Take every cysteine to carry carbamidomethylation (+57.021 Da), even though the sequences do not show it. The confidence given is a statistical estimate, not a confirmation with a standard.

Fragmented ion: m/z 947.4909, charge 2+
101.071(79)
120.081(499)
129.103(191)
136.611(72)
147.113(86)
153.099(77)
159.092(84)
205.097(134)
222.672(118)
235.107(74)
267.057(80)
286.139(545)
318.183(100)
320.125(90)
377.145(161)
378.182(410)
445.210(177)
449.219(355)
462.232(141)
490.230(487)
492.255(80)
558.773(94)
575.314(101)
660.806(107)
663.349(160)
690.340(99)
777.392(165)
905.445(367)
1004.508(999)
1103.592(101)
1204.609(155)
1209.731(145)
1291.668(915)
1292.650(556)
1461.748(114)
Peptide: LGDFGISTVVQNTLACAK
Assignment confidence: 0.99
Calculated mass: 1892.9666 Da; Backbone bonds with an ion: 13 of 17; Species: Trypanosoma brucei; Observed mass: 1892.967 Da
Matched peaks: 101.071 (imm Q), 120.081 (imm F), 129.103 (y1-H2O), 147.113 (y1), 205.097 (int. FG), 286.139 (b3), 318.183 (int. FGI), 320.125 (int. GDF), 377.145 (int. GDFG), 378.182 (y3), 449.219 (y4), 462.232 (a5), 490.230 (b5), 663.349 (y6), 690.340 (b7), 777.392 (y7), 905.445 (y8), 1004.508 (y9), 1103.592 (y10), 1291.668 (y12), 1461.748 (y14)

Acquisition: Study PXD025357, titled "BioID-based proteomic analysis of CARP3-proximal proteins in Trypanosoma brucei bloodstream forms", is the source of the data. Sample from Trypanosoma brucei. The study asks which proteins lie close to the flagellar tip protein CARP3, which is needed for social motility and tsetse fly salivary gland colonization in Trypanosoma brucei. Sample details: material: cells; time: bloodstream form. Enzyme: trypsin. MS/MS acquired on Q Exactive. Fragment m/z values are singly charged equivalents where a charge could be assigned, and as recorded otherwise.